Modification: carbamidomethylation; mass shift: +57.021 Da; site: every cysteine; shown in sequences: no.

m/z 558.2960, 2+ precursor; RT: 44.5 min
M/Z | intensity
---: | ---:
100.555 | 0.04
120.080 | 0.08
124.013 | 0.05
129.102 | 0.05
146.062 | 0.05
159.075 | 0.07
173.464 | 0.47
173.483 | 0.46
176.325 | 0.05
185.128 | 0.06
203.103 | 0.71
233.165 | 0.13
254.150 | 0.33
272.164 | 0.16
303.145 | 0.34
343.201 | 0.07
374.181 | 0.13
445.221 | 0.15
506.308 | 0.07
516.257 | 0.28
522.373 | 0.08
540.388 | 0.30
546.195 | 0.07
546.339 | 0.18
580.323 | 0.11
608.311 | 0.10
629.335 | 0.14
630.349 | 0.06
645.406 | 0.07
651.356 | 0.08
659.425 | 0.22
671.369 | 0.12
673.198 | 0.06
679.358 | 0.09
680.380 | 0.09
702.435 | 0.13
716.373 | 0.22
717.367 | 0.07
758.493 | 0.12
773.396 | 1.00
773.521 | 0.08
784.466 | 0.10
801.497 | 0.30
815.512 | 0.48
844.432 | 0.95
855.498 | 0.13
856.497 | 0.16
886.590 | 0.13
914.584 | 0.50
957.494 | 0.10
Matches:
- ASIAGSIAAAHF [firm]
PTMs: none | Theoretical neutral mass: 1114.5771 Da | Intensity explained: 41% | Measured neutral mass: 1114.577 Da | Termini: one end was not made by the enzyme | Stretches of unproven order: A1-S2, H11-F12
Marked peaks: y8 773.396; y9 844.432; y2 303.145; b3-H2O 254.150; y5 516.257; y7 716.373; b3 272.164; y4 445.221; y6 629.335; y3 374.181; b8 671.369; imm(F) 120.080; b2 159.075; b4 343.201; internal IA 185.128

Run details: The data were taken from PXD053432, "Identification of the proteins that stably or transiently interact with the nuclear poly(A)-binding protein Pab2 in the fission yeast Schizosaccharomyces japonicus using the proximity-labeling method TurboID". The sample was obtained from Schizosaccharomyces japonicus. Proteolysis: trypsin. MS instrument: Orbitrap Fusion | fragmentation: HCD.